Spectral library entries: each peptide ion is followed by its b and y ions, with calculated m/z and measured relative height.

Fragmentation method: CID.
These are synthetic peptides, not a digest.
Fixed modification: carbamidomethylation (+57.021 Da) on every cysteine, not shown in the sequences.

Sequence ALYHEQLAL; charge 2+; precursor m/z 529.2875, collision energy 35
185.128 23 <b2>
203.139 98 <y2>
243.129 2 <b4 2+>
316.223 26 <y3>
348.192 3 <b3>
371.680 6 <b6 2+>
428.222 86 <b7 2+>
437.227 3 <y7 2+>
444.282 6 <y4>
463.740 999 <b8 2+>
485.251 37 <b4>
493.769 13 <y8 2+>
573.324 6 <y5>
614.293 9 <b5>
710.383 11 <y6>
742.352 77 <b6>
855.436 291 <b7>
873.446 32 <y7>
926.473 358 <b8>
986.531 1 <y8>

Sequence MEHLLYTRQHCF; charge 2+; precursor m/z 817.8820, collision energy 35
261.090 13 <b2>
326.117 136 <y2>
394.194 14 <b6 2+>
398.149 287 <b3>
424.695 14 <y6 2+>
463.176 130 <y3>
506.227 8 <y7 2+>
511.233 314 <b4>
522.768 40 <b8 2+>
586.798 38 <b9 2+>
591.234 89 <y4>
619.311 52 <y9 2+>
624.317 388 <b5>
655.327 360 <b10 2+>
687.840 999 <y10 2+>
735.342 540 <b11 2+>
747.336 247 <y5>
752.362 150 <y11 2+>
787.381 313 <b6>
848.383 434 <y6>
888.428 103 <b7>
1011.447 829 <y7>
1044.530 221 <b8>
1124.531 780 <y8>
1172.588 303 <b9>
1237.615 223 <y9>
1309.647 296 <b10>
1374.674 8 <y10>

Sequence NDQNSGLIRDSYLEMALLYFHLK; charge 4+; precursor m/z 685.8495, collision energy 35
199.132 3 <y3 2+>
230.077 32 <b2>
260.197 13 <y2>
272.666 4 <y4 2+>
274.162 1 <y6 3+>
311.857 6 <y7 3+>
354.197 7 <y5 2+>
358.136 37 <b3>
379.216 3 <y9 3+>
397.256 14 <y3>
410.739 19 <y6 2+>
422.230 2 <y10 3+>
459.925 18 <y11 3+>
467.281 19 <y7 2+>
472.179 14 <b4>
499.754 6 <b9 2+>
502.800 19 <y8 2+>
514.279 9 <y12 3+>
543.290 5 <y13 3+>
544.324 84 <y4>
557.268 9 <b10 2+>
559.211 8 <b5>
568.320 35 <y9 2+>
581.632 10 <y14 3+>
616.232 19 <b6>
632.842 21 <y10 2+>
671.361 130 <y16 3+>
689.384 6 <y11 2+>
707.388 107 <y5>
709.055 34 <y17 3+>
728.062 104 <y18 3+>
729.316 25 <b7>
738.857 11 <b13 2+>
757.073 173 <y19 3+>
770.915 19 <y12 2+>
795.087 559 <y20 3+>
803.379 47 <b14 2+>
814.431 29 <y13 2+>
820.472 86 <y6>
827.734 32 <b21 3+>
837.774 999 <y21 3+>
842.400 24 <b8>
871.945 20 <y14 2+>
876.116 230 <y22 3+>
904.418 85 <b16 2+>
933.556 42 <y7>
960.960 20 <b17 2+>
998.501 2 <b9>
1004.593 13 <y8>
1006.537 6 <y16 2+>
1017.502 11 <b18 2+>
1063.079 11 <y17 2+>
1099.033 4 <b19 2+>
1135.106 2 <y19 2+>
1135.633 8 <y9>
1172.568 2 <b20 2+>
1192.128 1 <y20 2+>
1200.560 1 <b11>
1264.676 3 <y10>
1363.624 1 <b12>
1377.760 2 <y11>
1627.855 1 <y13>

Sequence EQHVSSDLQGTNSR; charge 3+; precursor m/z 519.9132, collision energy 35
175.119 58 <y1>
188.601 1 <y3 2+>
198.087 1 <b3 2+>
239.124 6 <y4 2+>
258.108 16 <b2>
262.151 48 <y2>
267.635 18 <y5 2+>
291.138 3 <b5 2+>
331.664 185 <y6 2+>
334.654 2 <b6 2+>
376.194 98 <y3>
388.206 92 <y7 2+>
392.167 36 <b7 2+>
395.167 13 <b3>
448.709 508 <b8 2+>
477.242 142 <y4>
489.236 27 <y9 2+>
494.236 96 <b4>
512.738 78 <b9 2+>
532.752 82 <y10 2+>
534.263 999 <y5>
541.249 115 <b10 2+>
581.268 19 <b5>
591.773 83 <b11 2+>
648.794 56 <b12 2+>
662.322 281 <y6>
668.300 13 <b6>
692.310 122 <b13 2+>
714.845 16 <y13 2+>
775.406 9 <y7>
783.327 125 <b7>
890.433 3 <y8>
896.411 162 <b8>
977.465 1 <y9>
1024.469 18 <b9>
1064.497 1 <y10>
1081.491 1 <b10>
1163.565 1 <y11>
1182.539 1 <b11>

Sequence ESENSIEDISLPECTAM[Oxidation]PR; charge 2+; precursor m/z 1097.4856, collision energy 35
346.124 1 <b3>
419.207 9 <y3>
460.167 3 <b4>
490.244 6 <y4>
547.199 3 <b5>
589.271 1 <y10 2+>
591.292 11 <y5>
660.284 11 <b6>
703.326 1 <y12 2+>
751.323 23 <y6>
789.326 7 <b7>
824.389 37 <y14 2+>
880.365 10 <y7>
904.353 23 <b8>
977.418 999 <y8>
989.448 11 <y17 2+>
1017.437 78 <b9>
1090.502 14 <y9>
1104.469 7 <b10>
1177.534 302 <y10>
1217.553 99 <b11>
1290.618 39 <y11>
1314.606 1 <b12>
1405.645 46 <y12>
1443.649 5 <b13>
1534.688 48 <y13>
1603.679 4 <b14>
1647.772 8 <y14>
1704.727 3 <b15>
1734.804 4 <y15>
1775.764 4 <b16>
1922.799 17 <b17>

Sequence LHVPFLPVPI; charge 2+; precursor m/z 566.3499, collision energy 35
229.155 489 <y2>
251.150 22 <b2>
297.674 2 <b5 2+>
328.223 6 <y3>
350.219 108 <b3>
354.216 1 <b6 2+>
402.742 15 <b7 2+>
425.276 115 <y4>
447.271 6 <b4>
452.276 36 <b8 2+>
500.803 147 <b9 2+>
538.360 159 <y5>
594.340 16 <b5>
685.428 3 <y6>
707.424 200 <b6>
782.481 121 <y7>
804.477 7 <b7>
881.549 3 <y8>
903.545 999 <b8>
1000.598 8 <b9>
1018.608 2 <y9>